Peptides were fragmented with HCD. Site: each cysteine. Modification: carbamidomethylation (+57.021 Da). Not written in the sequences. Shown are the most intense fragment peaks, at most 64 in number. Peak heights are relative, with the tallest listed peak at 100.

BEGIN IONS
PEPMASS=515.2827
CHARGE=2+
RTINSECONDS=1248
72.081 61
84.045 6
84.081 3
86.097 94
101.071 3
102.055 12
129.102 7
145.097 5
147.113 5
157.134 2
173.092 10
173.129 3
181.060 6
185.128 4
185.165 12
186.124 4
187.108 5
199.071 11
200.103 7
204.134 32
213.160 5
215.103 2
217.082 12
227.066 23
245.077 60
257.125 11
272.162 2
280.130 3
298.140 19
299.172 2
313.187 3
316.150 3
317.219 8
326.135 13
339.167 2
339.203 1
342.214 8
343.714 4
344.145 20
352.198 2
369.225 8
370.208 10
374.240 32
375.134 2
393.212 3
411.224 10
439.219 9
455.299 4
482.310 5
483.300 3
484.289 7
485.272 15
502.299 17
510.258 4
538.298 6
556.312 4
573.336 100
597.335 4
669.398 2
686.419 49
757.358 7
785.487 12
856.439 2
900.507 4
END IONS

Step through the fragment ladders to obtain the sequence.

The precursor ion (m/z 515.2827, charge 2+) has a neutral mass of 1028.551 Da.

y series, read from the C-terminus, starting from water plus a proton (19.018):
y1 147.113: +128.095 = K
y2 204.134: +57.021 = G
y3 317.219: +113.085 = L/I
y4 374.240: +57.021 = G
y5 502.299: +128.059 = Q
y6 573.336: +71.037 = A
y7 686.419: +113.083 = L/I
y8 785.487: +99.068 = V
y9 900.507: +115.020 = D
Remainder from the last y ion to MH+: 129.05 = E

The b-ion series, read from the N-terminus, with a start of 1.007 (one proton):
b2 245.077: +244.070 = a gap that fits D + E, or M(+15.99) + P (order open)
b3 344.145: +99.068 = V

Calculated mass 1028.550 Da; matched peptide EDVIAQGIGK. Telling L from I takes more than these masses.

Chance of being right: 99%
Matched peaks:
* 147.113 = y1
* 204.134 = y2
* 317.219 = y3
* 374.240 = y4
* 502.299 = y5
* 573.336 = y6
* 686.419 = y7
* 343.714 = y7(2+)
* 785.487 = y8
* 900.507 = y9
* 245.077 = b2
* 344.145 = b3
* 129.102 = y1-H2O
* 186.124 = y2-H2O
* 187.108 = y2-NH3
* 485.272 = y5-NH3
* 556.312 = y6-NH3
* 669.398 = y7-NH3
* 227.066 = b2-H2O
* 326.135 = b3-H2O
* 439.219 = b4-H2O
* 510.258 = b5-H2O
* 102.055 = a1
* 217.082 = a2
* 316.150 = a3
* 157.134 = int. IA-CO
* 185.128 = int. IA
* 185.165 = int. VI-CO
* 200.103 = int. AQ
* 213.160 = int. VI
* 215.103 = int. DV
* 257.125 = int. AQG
* 299.172 = int. QGI
* 313.187 = int. IAQ
* 370.208 = int. IAQG
* 72.081 = V immonium
* 84.045 = E-H2O immonium
* 84.081 = K-NH3 immonium
* 86.097 = L/I immonium
* 101.071 = Q immonium